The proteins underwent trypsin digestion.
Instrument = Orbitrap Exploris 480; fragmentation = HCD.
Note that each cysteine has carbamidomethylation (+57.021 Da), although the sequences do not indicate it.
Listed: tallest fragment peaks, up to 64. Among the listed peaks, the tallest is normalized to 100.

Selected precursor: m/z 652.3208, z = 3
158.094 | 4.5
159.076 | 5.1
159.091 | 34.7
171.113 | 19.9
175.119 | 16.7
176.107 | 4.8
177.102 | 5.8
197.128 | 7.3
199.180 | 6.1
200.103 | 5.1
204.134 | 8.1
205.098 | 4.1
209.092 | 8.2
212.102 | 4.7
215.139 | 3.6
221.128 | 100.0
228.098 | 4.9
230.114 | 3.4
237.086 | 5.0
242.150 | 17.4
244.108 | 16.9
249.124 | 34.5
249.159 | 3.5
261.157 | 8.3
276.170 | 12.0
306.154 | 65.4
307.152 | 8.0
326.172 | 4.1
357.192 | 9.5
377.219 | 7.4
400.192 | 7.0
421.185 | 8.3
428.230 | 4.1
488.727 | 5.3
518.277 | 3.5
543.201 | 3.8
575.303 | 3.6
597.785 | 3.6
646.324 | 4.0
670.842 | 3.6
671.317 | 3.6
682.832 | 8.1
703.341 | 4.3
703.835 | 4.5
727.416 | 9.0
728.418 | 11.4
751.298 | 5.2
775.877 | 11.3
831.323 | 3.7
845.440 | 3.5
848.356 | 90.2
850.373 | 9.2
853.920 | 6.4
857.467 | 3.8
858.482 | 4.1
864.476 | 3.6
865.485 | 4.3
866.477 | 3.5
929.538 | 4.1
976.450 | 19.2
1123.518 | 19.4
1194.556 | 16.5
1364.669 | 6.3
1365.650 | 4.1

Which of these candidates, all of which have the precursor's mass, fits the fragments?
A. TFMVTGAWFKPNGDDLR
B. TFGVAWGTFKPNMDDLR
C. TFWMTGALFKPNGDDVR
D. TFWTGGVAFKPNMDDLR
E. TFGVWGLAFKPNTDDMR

E

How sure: confident, 99%
Fragment assignments:
158.094,y1-NH3
159.091,immonium W
171.113,internal-GL
175.119,y1
177.102,internal-FG-CO
205.098,internal-FG
212.102,internal-PN
221.128,a2
242.150,internal-GLA
244.108,internal-WG
249.124,b2
276.170,internal-FK
306.154,y2
357.192,internal-WGL
421.185,y3
428.230,internal-WGLA
488.727,y8++
543.201,internal-PNTDD
597.785,y10++
646.324,precursor-H2O+++
682.832,y12++
751.298,y6
775.877,y13++
831.323,y7-NH3
848.356,y7
853.920,y15++
976.450,y8
1123.518,y9
1194.556,y10
1364.669,y12